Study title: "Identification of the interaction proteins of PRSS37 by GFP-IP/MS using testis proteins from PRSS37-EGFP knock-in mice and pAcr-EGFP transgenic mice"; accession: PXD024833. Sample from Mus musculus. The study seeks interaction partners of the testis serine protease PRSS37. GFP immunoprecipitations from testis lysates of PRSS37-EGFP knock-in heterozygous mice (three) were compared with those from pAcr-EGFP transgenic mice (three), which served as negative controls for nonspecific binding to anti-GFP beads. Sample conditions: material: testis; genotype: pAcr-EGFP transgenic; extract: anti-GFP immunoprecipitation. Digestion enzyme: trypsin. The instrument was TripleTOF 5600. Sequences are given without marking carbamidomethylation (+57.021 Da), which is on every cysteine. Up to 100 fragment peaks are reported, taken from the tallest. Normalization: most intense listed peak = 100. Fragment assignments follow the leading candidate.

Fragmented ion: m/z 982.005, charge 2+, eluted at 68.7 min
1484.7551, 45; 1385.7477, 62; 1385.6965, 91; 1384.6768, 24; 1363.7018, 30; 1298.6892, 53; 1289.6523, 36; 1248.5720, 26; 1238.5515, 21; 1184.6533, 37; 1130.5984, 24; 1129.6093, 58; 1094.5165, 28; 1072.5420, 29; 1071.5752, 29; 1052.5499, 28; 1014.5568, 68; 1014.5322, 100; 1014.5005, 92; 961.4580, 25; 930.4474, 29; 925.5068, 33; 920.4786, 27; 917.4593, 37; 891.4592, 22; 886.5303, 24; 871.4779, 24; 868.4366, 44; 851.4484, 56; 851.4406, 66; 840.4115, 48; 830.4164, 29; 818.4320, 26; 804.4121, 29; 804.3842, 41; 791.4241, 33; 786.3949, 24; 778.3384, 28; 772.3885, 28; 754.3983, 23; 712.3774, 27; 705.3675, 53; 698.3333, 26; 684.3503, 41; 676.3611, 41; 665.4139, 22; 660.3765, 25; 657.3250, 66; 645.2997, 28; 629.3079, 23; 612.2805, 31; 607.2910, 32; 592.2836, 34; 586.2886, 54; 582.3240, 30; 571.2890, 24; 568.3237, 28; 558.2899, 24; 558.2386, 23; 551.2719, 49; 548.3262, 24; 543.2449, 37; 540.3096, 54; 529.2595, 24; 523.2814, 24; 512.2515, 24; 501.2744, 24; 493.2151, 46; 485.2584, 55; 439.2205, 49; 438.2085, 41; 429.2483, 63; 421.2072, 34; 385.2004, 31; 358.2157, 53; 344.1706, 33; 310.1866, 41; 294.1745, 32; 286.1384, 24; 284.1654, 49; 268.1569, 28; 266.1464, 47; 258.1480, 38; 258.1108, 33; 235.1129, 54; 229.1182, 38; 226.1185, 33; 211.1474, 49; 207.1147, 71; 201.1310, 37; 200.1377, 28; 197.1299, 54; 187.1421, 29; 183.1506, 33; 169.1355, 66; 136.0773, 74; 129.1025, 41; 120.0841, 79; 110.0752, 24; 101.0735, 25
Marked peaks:
m/z 129.10: y1-H2O
m/z 136.08: imm. Y
m/z 207.11: a2
m/z 358.22: internal-PLF
m/z 421.21: y3-H2O
m/z 429.25: internal-PLFA
m/z 439.22: y3
m/z 586.29: y4
m/z 657.33: y5
m/z 684.35: y12-H2O++
m/z 705.37: internal-PLFAFE
m/z 786.39: y6-H2O
m/z 791.42: y14++
m/z 804.38: y6
m/z 891.46: y16-H2O++
m/z 917.46: y7
m/z 1014.53: y8
m/z 1184.65: y10
m/z 1289.65: b12-NH3
m/z 1298.69: y11
m/z 1385.70: y12
m/z 1484.76: y13
Rank 1: YAFPVSNGLPLFAFEYK [99%]
Mods: none
Chemical formula: C98H135N19O24
Theoretical neutral mass: 1961.9927 Da
Matched intensity: 29%
Backbone bonds with an ion: 11 of 16